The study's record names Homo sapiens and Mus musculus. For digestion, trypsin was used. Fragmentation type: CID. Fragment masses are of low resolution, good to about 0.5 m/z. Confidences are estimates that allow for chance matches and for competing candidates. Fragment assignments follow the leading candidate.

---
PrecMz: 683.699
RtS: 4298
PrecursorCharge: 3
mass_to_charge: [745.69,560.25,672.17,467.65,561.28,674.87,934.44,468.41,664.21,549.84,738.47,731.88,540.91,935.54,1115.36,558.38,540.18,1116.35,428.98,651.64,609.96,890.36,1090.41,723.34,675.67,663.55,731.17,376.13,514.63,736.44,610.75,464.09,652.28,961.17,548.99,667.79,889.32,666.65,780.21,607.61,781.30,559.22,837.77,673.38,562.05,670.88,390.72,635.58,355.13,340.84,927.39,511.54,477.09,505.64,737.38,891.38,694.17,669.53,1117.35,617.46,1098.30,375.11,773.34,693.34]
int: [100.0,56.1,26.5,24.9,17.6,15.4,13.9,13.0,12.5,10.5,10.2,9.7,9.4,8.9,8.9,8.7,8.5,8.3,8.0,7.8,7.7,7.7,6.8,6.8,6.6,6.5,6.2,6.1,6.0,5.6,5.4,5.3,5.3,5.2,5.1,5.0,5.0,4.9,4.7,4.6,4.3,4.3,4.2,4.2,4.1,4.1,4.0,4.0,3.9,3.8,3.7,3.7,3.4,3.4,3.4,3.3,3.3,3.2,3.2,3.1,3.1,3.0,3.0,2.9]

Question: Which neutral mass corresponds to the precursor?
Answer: With 1.00728 as the proton mass, (m/z − 1.00728) × 3 = 2048.075 Da.

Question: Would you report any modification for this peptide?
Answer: Yes. To be listed: a TMT 6/10/11-plex tag on the N-terminus and a TMT 6/10/11-plex tag on K15.

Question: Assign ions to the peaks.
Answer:
- y1+ +K(+229.16), 376.13
- y3+ +PS, 560.25
- y4+ +Y, 723.34
- y6+ +PN, 934.44
- y6++, 467.65
- b6+, 780.21
- b7+ +F, 927.39
- b9+ +TS, 1115.36
- b9++, 558.38
- b12++ +PNY, 745.69
- b11++ or b5-NH3+, 664.21
- y3+ isotope, 561.28
- y6+ isotope, 935.54

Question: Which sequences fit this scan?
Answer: (+229.16)-HAEGGVFTSPNYPSK(+229.16)
Assignment confidence: secure